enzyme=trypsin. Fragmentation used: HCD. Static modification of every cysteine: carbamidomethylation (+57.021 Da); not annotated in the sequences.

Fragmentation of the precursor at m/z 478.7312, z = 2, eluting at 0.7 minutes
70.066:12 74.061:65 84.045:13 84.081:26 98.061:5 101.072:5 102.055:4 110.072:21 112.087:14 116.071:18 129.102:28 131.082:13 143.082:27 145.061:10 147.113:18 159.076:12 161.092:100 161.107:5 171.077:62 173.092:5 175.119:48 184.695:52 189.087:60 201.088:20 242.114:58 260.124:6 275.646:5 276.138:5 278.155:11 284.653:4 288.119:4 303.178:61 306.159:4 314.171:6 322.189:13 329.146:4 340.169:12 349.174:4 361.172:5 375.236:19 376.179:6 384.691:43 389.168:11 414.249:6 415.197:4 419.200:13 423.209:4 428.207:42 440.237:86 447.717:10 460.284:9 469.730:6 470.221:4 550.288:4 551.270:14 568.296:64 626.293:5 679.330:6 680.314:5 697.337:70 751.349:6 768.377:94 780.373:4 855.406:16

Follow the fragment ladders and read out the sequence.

Precursor neutral mass is 955.448 Da (m/z 478.7312, charge state 2+).

In the y series, reading runs from the C-terminus and begins at water plus a proton (19.018):
y1 175.119: +156.101 = R
y2 303.178: +128.059 = Q
y3 440.237: +137.059 = H
y4 568.296: +128.059 = Q
y5 697.337: +129.041 = E
y6 768.377: +71.040 = A
y7 855.406: +87.029 = S
Whole peptide (MH+) minus the last y ion: 101.05 = T

Start at 1.007 (a proton) and follow the b series from the N-terminus:
b2 189.087: +188.080 = perhaps G + M, or S + T (order unknown)
b3 260.124: +71.037 = A
b4 389.168: +129.044 = E

It matches TSAEQHQR, which is 955.447 Da by calculation.

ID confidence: confident, 99%
Interpreted peaks:
a1	74.06
Imm-E-H2O	84.05
Imm-Q	101.07
Imm-E	102.06
Imm-H	110.07
Imm-R-NH3	112.09
internal-SA-CO	131.08
internal-SA	159.08
a2	161.09
b2-H2O	171.08
internal-AE-CO	173.09
y1	175.12
b2	189.09
internal-AE	201.09
b3-H2O	242.11
b3	260.12
y4-NH3^2	276.14
y4^2	284.65
internal-SAE	288.12
y2	303.18
internal-AEQ	329.15
y5-H2O^2	340.17
y5^2	349.17
a4	361.17
y6-NH3^2	376.18
y6^2	384.69
b4	389.17
y7-H2O^2	419.20
y3-NH3	423.21
y7^2	428.21
y3	440.24
prec-H2O^2	469.73
prec-NH3^2	470.22
y4-H2O	550.29
y4-NH3	551.27
y4	568.30
y5-H2O	679.33
y5-NH3	680.31
y5	697.34
y6-NH3	751.35
y6	768.38
y7	855.41